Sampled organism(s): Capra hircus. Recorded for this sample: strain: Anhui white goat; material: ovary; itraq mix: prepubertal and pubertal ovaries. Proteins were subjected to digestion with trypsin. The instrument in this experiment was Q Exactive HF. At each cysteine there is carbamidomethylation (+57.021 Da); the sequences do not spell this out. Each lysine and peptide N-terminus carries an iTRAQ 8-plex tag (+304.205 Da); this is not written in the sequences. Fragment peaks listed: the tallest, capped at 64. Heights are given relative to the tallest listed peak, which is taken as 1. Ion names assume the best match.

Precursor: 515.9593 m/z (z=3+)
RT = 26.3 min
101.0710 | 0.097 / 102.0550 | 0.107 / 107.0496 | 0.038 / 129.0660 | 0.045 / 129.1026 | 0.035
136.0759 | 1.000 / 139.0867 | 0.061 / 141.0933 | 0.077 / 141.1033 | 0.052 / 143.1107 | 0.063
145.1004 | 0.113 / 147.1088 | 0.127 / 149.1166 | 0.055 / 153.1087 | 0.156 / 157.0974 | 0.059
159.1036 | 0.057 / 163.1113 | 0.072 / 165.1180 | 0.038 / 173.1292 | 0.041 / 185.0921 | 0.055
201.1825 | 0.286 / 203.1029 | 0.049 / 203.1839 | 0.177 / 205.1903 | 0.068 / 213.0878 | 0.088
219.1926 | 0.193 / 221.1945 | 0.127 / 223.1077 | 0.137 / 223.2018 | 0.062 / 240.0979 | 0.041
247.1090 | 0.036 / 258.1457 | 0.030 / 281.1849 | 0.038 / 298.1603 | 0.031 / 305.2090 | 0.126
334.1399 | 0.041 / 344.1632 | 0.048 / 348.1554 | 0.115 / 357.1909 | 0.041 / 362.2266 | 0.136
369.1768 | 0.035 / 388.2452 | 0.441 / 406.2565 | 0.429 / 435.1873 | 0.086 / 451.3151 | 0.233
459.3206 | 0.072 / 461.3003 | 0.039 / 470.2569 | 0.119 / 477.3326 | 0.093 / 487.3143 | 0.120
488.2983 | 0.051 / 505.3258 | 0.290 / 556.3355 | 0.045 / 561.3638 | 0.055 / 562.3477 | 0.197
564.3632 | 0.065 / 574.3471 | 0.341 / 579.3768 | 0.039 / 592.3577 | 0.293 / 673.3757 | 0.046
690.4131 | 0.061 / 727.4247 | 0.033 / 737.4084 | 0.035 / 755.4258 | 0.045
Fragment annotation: -
Potential peptides: none found